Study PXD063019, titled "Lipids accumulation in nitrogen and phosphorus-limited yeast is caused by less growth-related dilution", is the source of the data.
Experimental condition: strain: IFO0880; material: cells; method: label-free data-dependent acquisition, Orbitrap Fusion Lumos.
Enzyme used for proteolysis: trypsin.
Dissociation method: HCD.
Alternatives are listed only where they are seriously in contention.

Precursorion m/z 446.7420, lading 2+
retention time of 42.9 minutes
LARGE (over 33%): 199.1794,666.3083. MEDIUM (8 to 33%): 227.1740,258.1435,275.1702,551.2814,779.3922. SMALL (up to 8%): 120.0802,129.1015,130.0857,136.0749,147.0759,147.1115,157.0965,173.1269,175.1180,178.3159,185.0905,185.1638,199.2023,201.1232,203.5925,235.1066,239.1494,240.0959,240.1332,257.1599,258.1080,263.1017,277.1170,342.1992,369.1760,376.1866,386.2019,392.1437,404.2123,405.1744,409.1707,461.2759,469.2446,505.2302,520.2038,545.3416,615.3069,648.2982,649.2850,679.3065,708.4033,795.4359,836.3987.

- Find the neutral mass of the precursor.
  Evaluating 2 × (m/z − 1.00728) gives 891.469 Da.

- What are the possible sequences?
  LIDFEQK, 0.99

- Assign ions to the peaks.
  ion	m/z
y1	147.1115
y2	275.1702
y3	404.2123
y4	551.2814
y5	666.3083
y6	779.3922
b2	227.1740
b3	342.1992
y1-H2O	129.1015
y1-NH3	130.0857
y2-H2O	257.1599
y2-NH3	258.1435
y3-H2O	386.2019
y5-H2O	648.2982
y5-NH3	649.2850
a2	199.1794
internal DF-CO	235.1066
internal EQ-H2O	240.0959
internal EQ	258.1080
internal DF	263.1017
internal FE	277.1170
internal IDF	376.1866
internal DFE	392.1437
internal FEQ	405.1744
internal IDFE	505.2302
internal DFEQ	520.2038
Imm-F	120.0802

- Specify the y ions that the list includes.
  y1, y2, y3, y4, y5 and y6.